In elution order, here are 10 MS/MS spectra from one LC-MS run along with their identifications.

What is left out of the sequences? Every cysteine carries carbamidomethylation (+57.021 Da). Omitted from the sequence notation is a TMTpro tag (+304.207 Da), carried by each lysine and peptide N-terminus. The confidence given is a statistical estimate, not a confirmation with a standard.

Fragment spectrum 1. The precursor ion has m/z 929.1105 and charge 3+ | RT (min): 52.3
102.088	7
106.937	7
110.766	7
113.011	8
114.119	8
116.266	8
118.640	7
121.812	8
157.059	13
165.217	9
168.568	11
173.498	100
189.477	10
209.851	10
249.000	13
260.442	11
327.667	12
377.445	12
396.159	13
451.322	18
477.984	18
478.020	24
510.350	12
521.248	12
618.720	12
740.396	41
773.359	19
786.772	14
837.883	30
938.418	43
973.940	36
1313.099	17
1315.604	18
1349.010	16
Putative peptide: YRNPSNCYGEESNAVCEK
Confidence in the match: 0.90
Other contenders: none in contention
Mass error: +0.1 ppm; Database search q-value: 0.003; Organism: Bos taurus
Annotation: y1 at 451.322; y3 at 740.396; b10^2+ at 773.359; b11^2+ at 837.883; b13^2+ at 938.418; b14^2+ at 973.940

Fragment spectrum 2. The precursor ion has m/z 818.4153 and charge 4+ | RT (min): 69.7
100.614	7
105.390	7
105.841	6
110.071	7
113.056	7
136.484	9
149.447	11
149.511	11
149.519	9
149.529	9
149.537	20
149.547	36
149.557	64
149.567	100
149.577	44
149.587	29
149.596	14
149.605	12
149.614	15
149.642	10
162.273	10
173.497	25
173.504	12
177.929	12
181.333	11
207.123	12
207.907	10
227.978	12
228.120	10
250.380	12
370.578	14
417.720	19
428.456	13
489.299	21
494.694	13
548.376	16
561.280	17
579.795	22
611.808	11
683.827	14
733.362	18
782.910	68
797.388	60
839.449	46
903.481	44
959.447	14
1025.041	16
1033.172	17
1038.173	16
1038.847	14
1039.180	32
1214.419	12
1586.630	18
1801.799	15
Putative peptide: REEDSAETGSVQIGSAEQDRPLCK
Confidence in the match: 0.90
Other contenders: none in contention
Mass error: -3.7 ppm; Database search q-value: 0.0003; Organism: Mus musculus
Annotation: y5^2+ at 489.299; y11^2+ at 782.910; y12^2+ at 839.449; y13^2+ at 903.481; y16^2+ at 1025.041; b4^2+ at 417.720; b7^2+ at 561.280; b8^2+ at 611.808; b10^2+ at 683.827; b11^2+ at 733.362; b12^2+ at 797.388

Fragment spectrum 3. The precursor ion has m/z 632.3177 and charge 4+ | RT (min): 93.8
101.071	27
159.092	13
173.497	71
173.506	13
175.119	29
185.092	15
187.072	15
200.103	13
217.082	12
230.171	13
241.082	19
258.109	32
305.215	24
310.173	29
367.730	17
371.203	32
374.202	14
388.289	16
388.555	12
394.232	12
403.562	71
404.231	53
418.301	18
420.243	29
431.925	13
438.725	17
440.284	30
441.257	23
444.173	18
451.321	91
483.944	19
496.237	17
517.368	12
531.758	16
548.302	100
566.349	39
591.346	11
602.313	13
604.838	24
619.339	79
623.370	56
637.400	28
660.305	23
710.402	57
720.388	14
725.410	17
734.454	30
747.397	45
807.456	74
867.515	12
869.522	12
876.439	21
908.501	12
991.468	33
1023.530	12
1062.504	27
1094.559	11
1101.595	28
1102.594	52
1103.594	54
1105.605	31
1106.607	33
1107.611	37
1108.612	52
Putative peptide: DQAQEDAQEIADTPSGDK
Confidence in the match: 0.99
Other contenders: none in contention
Mass error: +1.5 ppm; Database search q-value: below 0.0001; Organism: Mus musculus
Annotation: y1 at 451.321; y2 at 566.349; y3 at 623.370; y4 at 710.402; y5 at 807.456; y5^2+ at 404.231; y6 at 908.501; y7 at 1023.530; y8 at 1094.559; b1 at 420.243; b2 at 548.302; b3 at 619.339; b4 at 747.397; b5 at 876.439; b6 at 991.468; b7 at 1062.504; b3-NH3 at 602.313; a3 at 591.346; PS internal at 185.092; DA internal at 187.072; QA internal at 200.103; DT internal at 217.082; QE internal at 258.109; AQED internal at 444.173; immonium Q at 101.071; intact tag at 305.215

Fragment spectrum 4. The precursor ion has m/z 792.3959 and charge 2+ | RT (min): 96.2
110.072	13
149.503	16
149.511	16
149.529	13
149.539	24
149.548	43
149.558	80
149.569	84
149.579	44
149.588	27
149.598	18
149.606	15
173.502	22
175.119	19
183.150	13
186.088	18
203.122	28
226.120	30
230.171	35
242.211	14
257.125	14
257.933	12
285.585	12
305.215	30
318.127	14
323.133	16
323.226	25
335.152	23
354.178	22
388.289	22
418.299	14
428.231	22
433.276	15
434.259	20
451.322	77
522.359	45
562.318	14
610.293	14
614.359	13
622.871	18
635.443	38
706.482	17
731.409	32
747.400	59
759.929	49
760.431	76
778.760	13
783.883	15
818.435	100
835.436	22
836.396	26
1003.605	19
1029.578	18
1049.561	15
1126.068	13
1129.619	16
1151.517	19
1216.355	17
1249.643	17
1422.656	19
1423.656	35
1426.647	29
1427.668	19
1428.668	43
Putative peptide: QWESLTAECR
Confidence in the match: 0.90
Other contenders: none in contention
Mass error: +2.4 ppm; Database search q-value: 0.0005; Organism: Mus musculus
Annotation: y1 at 175.119; y2 at 335.152; y7 at 836.396; y9 at 1151.517; b1 at 433.276; b4 at 835.436; b6 at 1049.561; b8 at 1249.643; y2-NH3 at 318.127; precursor-NH3^2+ at 783.883; intact tag at 305.215

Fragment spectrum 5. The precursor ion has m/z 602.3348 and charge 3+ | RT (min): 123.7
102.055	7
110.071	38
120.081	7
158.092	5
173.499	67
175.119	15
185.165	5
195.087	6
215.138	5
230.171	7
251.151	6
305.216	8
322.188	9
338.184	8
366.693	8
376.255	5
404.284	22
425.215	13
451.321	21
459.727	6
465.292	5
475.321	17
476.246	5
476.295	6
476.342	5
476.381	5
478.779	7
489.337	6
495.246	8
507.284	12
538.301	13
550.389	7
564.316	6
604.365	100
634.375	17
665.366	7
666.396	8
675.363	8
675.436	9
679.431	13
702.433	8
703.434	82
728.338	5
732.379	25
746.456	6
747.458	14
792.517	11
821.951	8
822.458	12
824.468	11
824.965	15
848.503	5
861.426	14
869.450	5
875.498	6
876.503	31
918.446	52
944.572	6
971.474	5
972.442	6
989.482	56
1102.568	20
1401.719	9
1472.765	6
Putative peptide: VAEVLAGEGHLYSR
Confidence in the match: 0.99
Other contenders: none in contention
Mass error: +1.2 ppm; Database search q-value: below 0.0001; Organism: Mus musculus
Annotation: y1 at 175.119; y3 at 425.215; y4 at 538.301; y5 at 675.363; y5^2+ at 338.184; y6 at 732.379; y6^2+ at 366.693; y7 at 861.426; y8 at 918.446; y8^2+ at 459.727; y9 at 989.482; y9^2+ at 495.246; y10 at 1102.568; y13 at 1401.719; b1 at 404.284; b2 at 475.321; b3 at 604.365; b4 at 703.434; b7 at 944.572; y1-NH3 at 158.092; y9-H2O at 971.474; a4 at 675.436; GH internal at 195.087; HL internal at 251.151; immonium E at 102.055; immonium H at 110.071; intact tag at 305.216

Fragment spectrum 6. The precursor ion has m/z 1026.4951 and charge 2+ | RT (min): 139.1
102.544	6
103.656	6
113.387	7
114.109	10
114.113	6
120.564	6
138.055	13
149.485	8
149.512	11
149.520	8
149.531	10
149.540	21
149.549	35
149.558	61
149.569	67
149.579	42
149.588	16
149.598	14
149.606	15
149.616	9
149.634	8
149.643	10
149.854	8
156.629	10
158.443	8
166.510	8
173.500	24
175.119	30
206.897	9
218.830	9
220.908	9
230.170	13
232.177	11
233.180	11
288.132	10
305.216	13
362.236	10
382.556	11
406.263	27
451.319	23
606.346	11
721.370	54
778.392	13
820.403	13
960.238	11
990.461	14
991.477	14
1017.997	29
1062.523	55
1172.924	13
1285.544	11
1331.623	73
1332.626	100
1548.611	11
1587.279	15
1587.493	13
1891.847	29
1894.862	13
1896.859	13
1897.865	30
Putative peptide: TAEDGPDLEMLSGQER
Confidence in the match: 0.90
Other contenders: none in contention
Mass error: -2.2 ppm; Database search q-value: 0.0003; Organism: Mus musculus
Annotation: y1 at 175.119; y7 at 820.403; y9 at 1062.523; y12 at 1331.623; b1 at 406.263; b3 at 606.346; b4 at 721.370; b5 at 778.392; b7 at 990.461; precursor-NH3^2+ at 1017.997; intact tag at 305.216; y12 M+1 at 1332.626

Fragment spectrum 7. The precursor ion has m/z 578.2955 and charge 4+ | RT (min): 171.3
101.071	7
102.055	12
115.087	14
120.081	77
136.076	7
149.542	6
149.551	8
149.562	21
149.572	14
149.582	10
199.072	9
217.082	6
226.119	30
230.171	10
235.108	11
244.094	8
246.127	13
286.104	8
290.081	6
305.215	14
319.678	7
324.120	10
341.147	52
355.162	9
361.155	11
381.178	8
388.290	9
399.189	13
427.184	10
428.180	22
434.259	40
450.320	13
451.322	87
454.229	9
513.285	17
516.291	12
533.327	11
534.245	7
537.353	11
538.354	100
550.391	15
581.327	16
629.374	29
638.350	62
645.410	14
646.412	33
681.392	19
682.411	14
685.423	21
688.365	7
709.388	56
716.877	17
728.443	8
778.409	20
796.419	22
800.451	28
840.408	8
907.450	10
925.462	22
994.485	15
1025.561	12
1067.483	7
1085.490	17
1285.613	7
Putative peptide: EFGASECISPQDFSK
Confidence in the match: 0.99
Other contenders: none in contention
Mass error: +1.5 ppm; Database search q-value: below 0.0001; Organism: Mus musculus
Annotation: y1 at 451.322; y2 at 538.354; y3 at 685.423; y4 at 800.451; y6 at 1025.561; y6^2+ at 513.285; b1 at 434.259; b2 at 581.327; b3 at 638.350; b4 at 709.388; b5 at 796.419; b6 at 925.462; b7 at 1085.490; b9 at 1285.613; b5-H2O at 778.409; b6-H2O at 907.450; b7-H2O at 1067.483; a4 at 681.392; SE-H2O internal at 199.072; SE internal at 217.082; PQ internal at 226.119; FS internal at 235.108; QD internal at 244.094; EC internal at 290.081; PQD internal at 341.147; CIS internal at 361.155; SPQD internal at 428.180; immonium Q at 101.071; immonium E at 102.055; immonium F at 120.081; intact tag at 305.215

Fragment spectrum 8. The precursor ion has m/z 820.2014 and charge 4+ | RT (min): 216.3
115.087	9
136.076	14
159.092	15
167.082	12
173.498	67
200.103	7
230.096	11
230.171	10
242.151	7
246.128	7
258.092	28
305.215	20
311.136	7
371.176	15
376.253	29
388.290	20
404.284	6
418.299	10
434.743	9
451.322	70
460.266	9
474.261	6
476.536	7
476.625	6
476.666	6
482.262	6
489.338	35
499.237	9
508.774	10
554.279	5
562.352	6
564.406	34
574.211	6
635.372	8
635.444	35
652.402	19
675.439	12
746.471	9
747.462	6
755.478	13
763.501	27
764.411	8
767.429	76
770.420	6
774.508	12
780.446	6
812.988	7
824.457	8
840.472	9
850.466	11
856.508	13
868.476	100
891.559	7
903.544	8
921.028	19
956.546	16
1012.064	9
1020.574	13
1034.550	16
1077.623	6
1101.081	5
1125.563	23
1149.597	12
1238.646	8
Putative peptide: AIYDTPCIQAESDKWQQALK
Confidence in the match: 0.99
Other contenders: none in contention
Mass error: +4.0 ppm; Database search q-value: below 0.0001; Organism: Mus musculus
Annotation: y1 at 451.322; y2 at 564.406; y3 at 635.444; y4 at 763.501; y5 at 891.559; y7^2+ at 755.478; y8^2+ at 812.988; y9^2+ at 856.508; y10^2+ at 921.028; y11^2+ at 956.546; y12^2+ at 1020.574; b1 at 376.253; b2 at 489.338; b3 at 652.402; b4 at 767.429; b5 at 868.476; b7 at 1125.563; b8 at 1238.646; b14^2+ at 1101.081; y4-NH3 at 746.471; y12-NH3^2+ at 1012.064; b5-H2O at 850.466; QA internal at 200.103; PC-CO internal at 230.096; IQ internal at 242.151; PC internal at 258.092; PCI internal at 371.176; PCIQ internal at 499.237; SDK internal at 635.372; ESDK internal at 764.411; immonium Y at 136.076; immonium W at 159.092; intact tag at 305.215

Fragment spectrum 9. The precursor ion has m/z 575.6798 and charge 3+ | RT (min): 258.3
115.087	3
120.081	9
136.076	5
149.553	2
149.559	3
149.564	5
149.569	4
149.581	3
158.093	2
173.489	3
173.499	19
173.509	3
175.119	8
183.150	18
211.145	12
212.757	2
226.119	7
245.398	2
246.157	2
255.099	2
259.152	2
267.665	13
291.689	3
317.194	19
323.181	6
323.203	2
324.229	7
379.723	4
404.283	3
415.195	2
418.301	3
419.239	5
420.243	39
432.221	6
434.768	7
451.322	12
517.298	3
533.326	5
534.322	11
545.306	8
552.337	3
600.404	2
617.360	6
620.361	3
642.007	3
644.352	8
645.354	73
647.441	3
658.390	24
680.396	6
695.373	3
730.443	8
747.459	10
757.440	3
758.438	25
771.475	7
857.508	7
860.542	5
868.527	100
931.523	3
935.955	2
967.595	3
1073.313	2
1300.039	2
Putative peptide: DPQLVPILIDAAR
Confidence in the match: 0.99
Other contenders: none in contention
Mass error: +1.1 ppm; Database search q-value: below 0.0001; Organism: Mus musculus
Annotation: y1 at 175.119; y2 at 246.157; y3 at 317.194; y4 at 432.221; y5 at 545.306; y6 at 658.390; y7 at 771.475; y8 at 868.527; y8^2+ at 434.768; y9 at 967.595; b1 at 420.243; b2 at 517.298; b3 at 645.354; b4 at 758.438; b5 at 857.508; y1-NH3 at 158.093; y4-NH3 at 415.195; a3 at 617.360; a4 at 730.443; PI-CO internal at 183.150; PI internal at 211.145; PQ internal at 226.119; PIL internal at 324.229; PILID internal at 552.337

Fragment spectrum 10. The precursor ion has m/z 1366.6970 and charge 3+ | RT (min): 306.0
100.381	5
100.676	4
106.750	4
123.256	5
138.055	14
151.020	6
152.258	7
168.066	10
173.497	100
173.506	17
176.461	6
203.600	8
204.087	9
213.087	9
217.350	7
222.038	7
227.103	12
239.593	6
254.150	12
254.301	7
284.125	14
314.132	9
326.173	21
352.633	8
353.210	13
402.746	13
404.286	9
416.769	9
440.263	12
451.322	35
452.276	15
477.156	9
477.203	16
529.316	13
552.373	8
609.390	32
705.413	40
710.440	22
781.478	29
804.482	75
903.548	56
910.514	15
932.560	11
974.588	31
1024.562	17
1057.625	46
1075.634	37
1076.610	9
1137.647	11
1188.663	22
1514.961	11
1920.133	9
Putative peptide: VTEAVVATMPEGLTPDLVQEACESELNEATGTK
Confidence in the match: 0.90
Other contenders: none in contention
Mass error: +0.3 ppm; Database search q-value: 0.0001; Organism: Mus musculus
Annotation: y1 at 451.322; y2 at 552.373; y3 at 609.390; y4 at 710.440; y5 at 781.478; y6 at 910.514; y7 at 1024.562; y8 at 1137.647; b1 at 404.286; b4 at 705.413; b5 at 804.482; b6 at 903.548; b7 at 974.588; b8 at 1075.634; b8-H2O at 1057.625; b9-H2O at 1188.663; PD internal at 213.087; PE internal at 227.103; PEG internal at 284.125; PDL internal at 326.173

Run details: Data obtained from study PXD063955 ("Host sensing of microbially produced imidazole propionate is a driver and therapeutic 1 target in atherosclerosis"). The sample was taken from Mus musculus. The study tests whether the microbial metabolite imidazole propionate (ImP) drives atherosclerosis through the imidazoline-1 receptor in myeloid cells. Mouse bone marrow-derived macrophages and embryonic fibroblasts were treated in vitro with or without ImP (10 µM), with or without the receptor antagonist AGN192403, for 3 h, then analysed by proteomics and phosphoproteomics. Proteins were digested with trypsin. Instrument: Orbitrap Fusion (fragmentation by HCD).